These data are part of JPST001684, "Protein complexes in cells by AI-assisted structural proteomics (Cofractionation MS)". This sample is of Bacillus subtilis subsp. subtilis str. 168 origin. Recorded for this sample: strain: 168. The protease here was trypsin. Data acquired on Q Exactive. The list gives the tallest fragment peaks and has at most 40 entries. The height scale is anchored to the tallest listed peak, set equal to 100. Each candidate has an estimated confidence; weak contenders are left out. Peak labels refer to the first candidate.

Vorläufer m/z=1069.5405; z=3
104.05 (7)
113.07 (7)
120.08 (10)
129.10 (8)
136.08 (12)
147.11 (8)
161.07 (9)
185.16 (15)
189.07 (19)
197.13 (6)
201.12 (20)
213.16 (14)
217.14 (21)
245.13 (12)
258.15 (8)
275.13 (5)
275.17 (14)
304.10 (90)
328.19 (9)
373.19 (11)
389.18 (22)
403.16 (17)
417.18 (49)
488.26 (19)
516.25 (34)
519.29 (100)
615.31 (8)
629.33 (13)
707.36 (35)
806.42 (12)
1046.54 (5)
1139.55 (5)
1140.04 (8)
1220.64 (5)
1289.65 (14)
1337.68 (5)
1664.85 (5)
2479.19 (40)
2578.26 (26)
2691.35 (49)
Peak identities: 104.05 = immonium M, 120.08 = immonium F, 129.10 = y1-H2O, 147.11 = y1, 161.07 = a2, 185.16 = int IV-CO, 189.07 = b2, 201.12 = int VT, 213.16 = int IV, 258.15 = y2-NH3, 275.17 = y2, 304.10 = b3, 328.19 = int DIV, 373.19 = int PFQ, 389.18 = a4, 417.18 = b4, 488.26 = a5, 516.25 = b5, 519.29 = y4, 629.33 = b6, 707.36 = y6, 806.42 = y7, 1046.54 = y18²⁺, 1289.65 = y23²⁺, 1337.68 = y24-NH3²⁺, 2479.19 = y22, 2578.26 = y23, 2691.35 = y24
Plausible peptides:
1. GMDIVIVTTANTDEEARELLTQVGMPFQK 90%
Mods: none
Calculated monoisotopic mass: 3205.5999 Da
Share of listed intensity explained: 86%
Backbone bonds with an ion: 12 of 28
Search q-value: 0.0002
Protein: Large ribosomal subunit protein uL5 (rplE, P12877)
Location: 151-179
Stretches of unproven order: G1-M2, T8-N11, T12-Q22, G24-M25, P26-F27